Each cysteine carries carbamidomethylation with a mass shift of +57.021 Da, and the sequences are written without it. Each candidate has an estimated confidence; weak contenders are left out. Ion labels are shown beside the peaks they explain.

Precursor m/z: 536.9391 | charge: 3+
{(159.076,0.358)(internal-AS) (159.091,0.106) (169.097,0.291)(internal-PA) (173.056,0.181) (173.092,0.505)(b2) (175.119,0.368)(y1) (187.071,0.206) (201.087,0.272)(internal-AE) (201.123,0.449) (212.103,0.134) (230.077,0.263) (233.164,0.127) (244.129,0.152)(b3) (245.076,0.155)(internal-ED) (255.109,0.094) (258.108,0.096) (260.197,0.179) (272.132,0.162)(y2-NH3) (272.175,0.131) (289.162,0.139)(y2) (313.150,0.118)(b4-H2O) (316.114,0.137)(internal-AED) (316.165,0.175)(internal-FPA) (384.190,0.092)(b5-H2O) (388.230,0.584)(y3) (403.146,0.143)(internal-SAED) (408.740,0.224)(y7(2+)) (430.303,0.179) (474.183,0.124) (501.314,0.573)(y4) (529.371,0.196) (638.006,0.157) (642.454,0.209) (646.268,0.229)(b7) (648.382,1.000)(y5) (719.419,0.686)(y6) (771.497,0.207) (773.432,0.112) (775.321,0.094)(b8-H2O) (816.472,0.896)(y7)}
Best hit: TAASAEDFPAFIVNR
ID confidence: 0.99
Monoisotopic mass: 1607.7944 Da | Precursor error: +0.7 ppm | Matched intensity: 70% | Bonds covered: 10 of 14 | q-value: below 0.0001 | Neutral mass: 1607.795 Da | Residues whose order the peaks leave open: T1-A2, S4-D7

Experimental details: Species listed for the study: Alteromonas macleodii and Ruegeria pomeroyi DSS-3. The sample: strain: DSS-3; material: cells; medium: glucose + acetate. The proteins had been digested by trypsin. Data acquired on Orbitrap Fusion.